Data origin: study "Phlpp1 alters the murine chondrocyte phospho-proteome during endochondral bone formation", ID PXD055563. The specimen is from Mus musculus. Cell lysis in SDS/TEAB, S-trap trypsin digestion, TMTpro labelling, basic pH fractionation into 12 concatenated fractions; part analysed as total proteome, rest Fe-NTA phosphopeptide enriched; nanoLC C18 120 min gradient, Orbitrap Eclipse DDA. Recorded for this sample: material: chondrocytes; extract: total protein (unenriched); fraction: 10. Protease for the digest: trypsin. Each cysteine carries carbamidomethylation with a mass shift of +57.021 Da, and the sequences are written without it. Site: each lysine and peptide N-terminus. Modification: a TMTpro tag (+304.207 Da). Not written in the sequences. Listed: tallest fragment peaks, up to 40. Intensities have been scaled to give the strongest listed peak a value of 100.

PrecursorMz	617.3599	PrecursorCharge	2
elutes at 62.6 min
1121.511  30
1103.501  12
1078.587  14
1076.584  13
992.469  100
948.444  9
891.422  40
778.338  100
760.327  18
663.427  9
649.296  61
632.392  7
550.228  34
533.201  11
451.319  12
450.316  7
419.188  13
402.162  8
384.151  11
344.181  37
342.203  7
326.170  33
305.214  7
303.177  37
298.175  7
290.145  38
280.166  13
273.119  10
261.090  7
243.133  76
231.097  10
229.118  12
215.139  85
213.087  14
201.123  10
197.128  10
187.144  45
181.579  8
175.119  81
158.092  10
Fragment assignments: 158.092 [y1-NH3], 175.119 [y1], 303.177 [y2], 305.214 [cleaved tag], 632.392 [b3]
Best hit: VEVLADQR
Certainty: 90%
Modifications: only the fixed ones | Elemental formula: C47[13C]7H93N13[15N]2O17 | Monoisotopic mass: 1232.7049 Da | Error: +0.2 ppm | Intensity explained: 13% | Protein match: Coiled-coil domain-containing protein 8 homolog (Ccdc8, D3YZV8) | Protein positions: 584-591